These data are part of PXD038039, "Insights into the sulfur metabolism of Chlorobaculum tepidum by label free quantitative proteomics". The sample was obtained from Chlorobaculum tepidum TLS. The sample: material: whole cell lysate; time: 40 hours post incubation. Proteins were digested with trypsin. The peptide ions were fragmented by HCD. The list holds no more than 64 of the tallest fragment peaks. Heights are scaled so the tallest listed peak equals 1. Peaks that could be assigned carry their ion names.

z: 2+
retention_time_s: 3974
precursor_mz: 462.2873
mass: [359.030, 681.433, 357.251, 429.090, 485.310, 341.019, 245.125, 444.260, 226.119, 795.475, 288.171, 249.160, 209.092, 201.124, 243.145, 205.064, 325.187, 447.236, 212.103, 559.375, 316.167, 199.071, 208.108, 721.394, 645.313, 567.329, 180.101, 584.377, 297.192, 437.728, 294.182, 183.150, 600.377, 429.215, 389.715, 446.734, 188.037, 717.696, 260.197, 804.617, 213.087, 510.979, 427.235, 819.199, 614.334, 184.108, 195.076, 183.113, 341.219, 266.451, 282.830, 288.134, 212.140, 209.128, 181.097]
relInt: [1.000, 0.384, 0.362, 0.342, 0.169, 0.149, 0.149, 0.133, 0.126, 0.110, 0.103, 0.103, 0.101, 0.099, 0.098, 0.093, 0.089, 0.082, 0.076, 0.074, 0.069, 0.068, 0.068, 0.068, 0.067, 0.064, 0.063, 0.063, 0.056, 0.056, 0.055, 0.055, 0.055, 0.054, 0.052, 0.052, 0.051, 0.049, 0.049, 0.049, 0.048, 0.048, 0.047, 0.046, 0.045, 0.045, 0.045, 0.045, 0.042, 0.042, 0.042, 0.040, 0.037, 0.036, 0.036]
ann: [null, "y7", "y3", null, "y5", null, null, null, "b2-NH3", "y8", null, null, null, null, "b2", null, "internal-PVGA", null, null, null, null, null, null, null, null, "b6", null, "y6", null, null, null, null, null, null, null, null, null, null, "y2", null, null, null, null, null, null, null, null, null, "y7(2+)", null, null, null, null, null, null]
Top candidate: KNPVGAPLK (99%)
Mods: none
Precursor error: +0.0 ppm
Share of listed intensity explained: 28%
Bond coverage: 6 of 8
Taxon: Chlorobaculum tepidum
Order not shown by the fragments: G5-A6, L8-K9